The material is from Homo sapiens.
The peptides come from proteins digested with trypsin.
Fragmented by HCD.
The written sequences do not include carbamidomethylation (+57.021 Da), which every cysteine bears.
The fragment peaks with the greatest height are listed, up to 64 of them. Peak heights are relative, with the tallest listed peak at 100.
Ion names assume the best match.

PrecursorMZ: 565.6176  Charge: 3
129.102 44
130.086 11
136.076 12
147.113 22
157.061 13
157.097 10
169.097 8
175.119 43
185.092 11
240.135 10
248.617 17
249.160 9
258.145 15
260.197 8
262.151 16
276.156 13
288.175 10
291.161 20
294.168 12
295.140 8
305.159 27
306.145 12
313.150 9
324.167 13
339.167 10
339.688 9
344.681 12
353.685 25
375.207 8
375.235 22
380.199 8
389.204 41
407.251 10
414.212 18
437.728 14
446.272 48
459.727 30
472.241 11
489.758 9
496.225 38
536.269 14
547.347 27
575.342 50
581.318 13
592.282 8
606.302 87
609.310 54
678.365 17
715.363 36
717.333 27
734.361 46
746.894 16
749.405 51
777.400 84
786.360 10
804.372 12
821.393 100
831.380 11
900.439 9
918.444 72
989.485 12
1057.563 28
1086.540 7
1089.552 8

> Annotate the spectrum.
- y1 +R, 175.12
- y2 +S, 262.15
- y3 +L, 375.24
- y4 +A, 446.27
- y5 +C, 606.30
- y6 +Q, 734.36
- y7 +S, 821.39
- y8 +P, 918.44
- y8^2, 459.73
- y9 +A, 989.49
- y10 +P, 1086.54
- y12^2 +RL, 678.37
- y13^2 +H, 746.89
- b4, 496.23
- b4^2, 248.62
- b5 +L, 609.31
- b5^2, 305.16
- b6^2 +P, 353.69
- b7 +A, 777.40
- b7^2, 389.20
- b8^2 +P, 437.73
- b10 +SQ, 1089.55
- y5-NH3^2, 295.14
- y6-NH3, 717.33
- y7-NH3, 804.37
- y8-H2O, 900.44
- b5-NH3, 592.28
- b6-H2O^2, 344.68
- b7-H2O^2, 380.20
- b9-H2O^2, 472.24
- b10-H2O^2, 536.27
- a5, 581.32
- a7, 749.41
- internal-PS-CO, 157.10
- internal-PA, 169.10
- internal-PS, 185.09
- internal-HR, 294.17
- internal-PSQ, 313.15
- internal-HRL, 407.25

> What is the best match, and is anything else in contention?
SDHRLPAPSQCALSR - 99%

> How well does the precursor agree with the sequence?
The calculated value is m/z 565.6179, and the resulting error is -0.5 ppm.